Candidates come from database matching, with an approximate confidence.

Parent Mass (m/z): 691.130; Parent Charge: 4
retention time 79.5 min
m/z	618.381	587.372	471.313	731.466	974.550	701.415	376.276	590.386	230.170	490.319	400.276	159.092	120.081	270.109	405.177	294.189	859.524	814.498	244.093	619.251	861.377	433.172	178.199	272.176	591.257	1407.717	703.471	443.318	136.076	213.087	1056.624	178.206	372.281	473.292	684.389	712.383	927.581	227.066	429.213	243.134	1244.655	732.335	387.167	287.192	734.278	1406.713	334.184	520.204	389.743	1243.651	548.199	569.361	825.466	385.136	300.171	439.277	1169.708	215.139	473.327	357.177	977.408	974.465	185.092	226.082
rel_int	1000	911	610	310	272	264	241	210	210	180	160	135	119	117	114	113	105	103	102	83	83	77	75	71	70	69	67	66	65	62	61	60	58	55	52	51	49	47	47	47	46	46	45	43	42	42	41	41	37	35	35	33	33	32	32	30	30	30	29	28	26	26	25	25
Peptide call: (+229.16)-GLAFIQDPDGYWIEILNPNK(+229.16) 99%
Formula: C124[13C]8H199N27[15N]2O35; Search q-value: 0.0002; From protein: Lactoylglutathione lyase (Glo1, Q9CPU0); Residues: 160-179; Observed mass: 2760.491 Da; Residues the ladder does not order: P8-G10
Fragment matches: imm(F) = 120.081; imm(Y) = 136.076; imm(W) = 159.092; DP-CO internal = 185.092; DP internal = 213.087; IE-CO internal = 215.139; tag ion = 230.170; IE internal = 243.134; QD internal = 244.093; PDG internal = 270.109; WI-CO internal = 272.176; b1 = 287.192; y3²⁺ = 294.189; WI internal = 300.171; IQD internal = 357.177; a2 = 372.281; y1 = 376.276; DPDG internal = 385.136; b2 = 400.276; WIE internal = 429.213; PDGY internal = 433.172; a3 = 443.318; b3 = 471.313; y2-NH3 = 473.292; y2 = 490.319; y3-H2O = 569.361; y3 = 587.372; a4 = 590.386; b4 = 618.381; PDGYW internal = 619.251; y4-NH3 = 684.389; y4 = 701.415; a5 = 703.471; b5 = 731.466; PDGYWI internal = 732.335; y5 = 814.498; b6 = 859.524; y6 = 927.581; b7 = 974.550; y7 = 1056.624; y8 = 1169.708; b10 = 1243.651; b10 13C = 1244.655; b11 = 1406.713; b11 13C = 1407.717

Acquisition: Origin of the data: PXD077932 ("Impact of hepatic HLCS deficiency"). The sample material stems from Mus musculus. Experimental condition: run type: fraction series; material: liver; genotype: Hlcs floxed; time: 24 h fasted; tmt mix: eGFP-injected control and iCre-injected Hlcs liver knockout; fraction: 4. The peptides come from proteins digested with trypsin. Acquisition: HCD on Orbitrap Fusion Lumos.